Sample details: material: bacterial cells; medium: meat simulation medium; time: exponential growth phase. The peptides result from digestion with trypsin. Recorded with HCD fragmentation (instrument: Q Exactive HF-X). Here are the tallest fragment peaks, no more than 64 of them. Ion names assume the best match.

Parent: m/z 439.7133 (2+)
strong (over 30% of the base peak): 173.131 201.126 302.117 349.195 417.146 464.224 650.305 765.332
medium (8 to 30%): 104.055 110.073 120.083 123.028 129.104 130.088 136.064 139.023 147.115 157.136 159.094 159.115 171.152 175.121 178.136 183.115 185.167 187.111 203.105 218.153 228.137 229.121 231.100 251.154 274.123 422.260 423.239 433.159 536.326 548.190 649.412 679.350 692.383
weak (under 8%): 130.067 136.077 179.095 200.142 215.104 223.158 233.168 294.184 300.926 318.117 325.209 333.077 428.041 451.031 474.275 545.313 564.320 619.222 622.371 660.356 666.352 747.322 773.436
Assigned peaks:
147.115  y1 +K
218.153  y2 +A
349.195  y3 +M
464.224  y4 +D
650.305  y5 +W
765.332  y6 +D
229.121  b2 +ID
129.104  y1-H2O
130.088  y1-NH3
200.142  y2-H2O
747.322  y6-H2O
201.126  a2
318.117  internal-DMA
417.146  internal-DWD
433.159  internal-WDM
548.190  internal-DWDM
104.055  M immonium
159.094  W immonium
Candidate: IDWDMAK
Confidence: 0.99
Mods: none; Elemental formula: C39H59N9O12S; Precursor mass error: +13.3 ppm; Matched intensity: 49%; Cleavages seen: 6 of 6; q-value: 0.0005; Source protein: YaaL family protein (KII88_08760, A0AB35G1Z0); Residues: 27-33; Order taken from the database: none